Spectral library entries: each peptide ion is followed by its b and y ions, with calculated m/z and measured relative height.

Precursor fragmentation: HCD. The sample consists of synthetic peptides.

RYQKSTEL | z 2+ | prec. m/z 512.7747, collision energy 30
132.102, 31 [y1]; 261.145, 13 [y2]; 362.192, 19 [y3]; 382.706, 24 [b6++];
447.227, 93 [b7++]; 449.224, 19 [y4]; 576.325, 100 [b4]; 577.319, 33 [y5];
663.357, 51 [b5]; 764.405, 72 [b6]; 893.448, 37 [b7]

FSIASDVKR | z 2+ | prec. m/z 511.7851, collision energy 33
175.119, 12 [y1]; 235.108, 22 [b2]; 302.674, 2 [y5++]; 303.214, 2 [y2];
338.193, 8 [y6++]; 348.192, 4 [b3]; 394.735, 14 [y7++]; 402.282, 13 [y3];
419.229, 2 [b4]; 438.251, 12 [y8++]; 517.309, 8 [y4]; 604.341, 50 [y5];
675.378, 100 [y6]; 788.462, 42 [y7]; 875.495, 30 [y8]

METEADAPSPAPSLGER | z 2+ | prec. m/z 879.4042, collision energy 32
175.119, 4 [y1]; 261.090, 15 [b2]; 361.183, 6 [y3]; 362.138, 8 [b3];
413.725, 2 [y8++]; 474.267, 2 [y4]; 491.181, 4 [b4]; 505.767, 2 [y10++];
561.299, 2 [y5]; 562.218, 2 [b5]; 658.352, 20 [y6]; 677.245, 5 [b6];
729.389, 2 [y7]; 748.282, 3 [b7]; 826.442, 21 [y8]; 913.474, 7 [y9];
1010.527, 100 [y10]; 1081.564, 23 [y11]; 1196.591, 15 [y12]; 1267.628, 8 [y13];
1396.670, 2 [y14]; 1497.718, 2 [y15]